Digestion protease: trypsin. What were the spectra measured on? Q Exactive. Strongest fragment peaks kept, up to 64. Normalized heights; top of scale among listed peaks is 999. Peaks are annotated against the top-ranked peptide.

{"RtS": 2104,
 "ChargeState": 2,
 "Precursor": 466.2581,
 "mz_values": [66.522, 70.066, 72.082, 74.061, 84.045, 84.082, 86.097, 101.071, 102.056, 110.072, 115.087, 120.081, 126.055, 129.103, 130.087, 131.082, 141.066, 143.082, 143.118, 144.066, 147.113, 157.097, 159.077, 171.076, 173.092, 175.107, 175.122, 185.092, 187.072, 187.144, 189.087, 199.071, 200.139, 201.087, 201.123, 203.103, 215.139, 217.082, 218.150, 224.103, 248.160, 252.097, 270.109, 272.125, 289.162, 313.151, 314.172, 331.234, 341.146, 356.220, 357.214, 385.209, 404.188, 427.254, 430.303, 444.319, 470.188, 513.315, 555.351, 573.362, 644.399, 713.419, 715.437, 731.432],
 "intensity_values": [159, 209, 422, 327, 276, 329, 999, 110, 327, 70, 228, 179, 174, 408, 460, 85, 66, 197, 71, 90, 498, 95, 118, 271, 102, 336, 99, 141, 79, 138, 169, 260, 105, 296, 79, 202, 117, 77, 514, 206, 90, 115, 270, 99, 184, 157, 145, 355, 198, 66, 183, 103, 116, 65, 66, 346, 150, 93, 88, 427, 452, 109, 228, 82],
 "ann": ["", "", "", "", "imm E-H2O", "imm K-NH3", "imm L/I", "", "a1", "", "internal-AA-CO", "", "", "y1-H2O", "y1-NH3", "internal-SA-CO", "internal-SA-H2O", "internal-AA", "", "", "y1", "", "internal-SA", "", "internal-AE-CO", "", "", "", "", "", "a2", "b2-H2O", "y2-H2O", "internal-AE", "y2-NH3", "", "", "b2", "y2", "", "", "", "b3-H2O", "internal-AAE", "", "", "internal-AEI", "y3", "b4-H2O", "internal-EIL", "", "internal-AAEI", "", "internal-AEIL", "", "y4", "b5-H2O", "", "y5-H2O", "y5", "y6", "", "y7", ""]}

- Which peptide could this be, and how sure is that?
  ESAAEILAK (0.99)

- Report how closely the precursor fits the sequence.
  Using the theoretical m/z of 466.2584, one obtains an error of -0.6 ppm.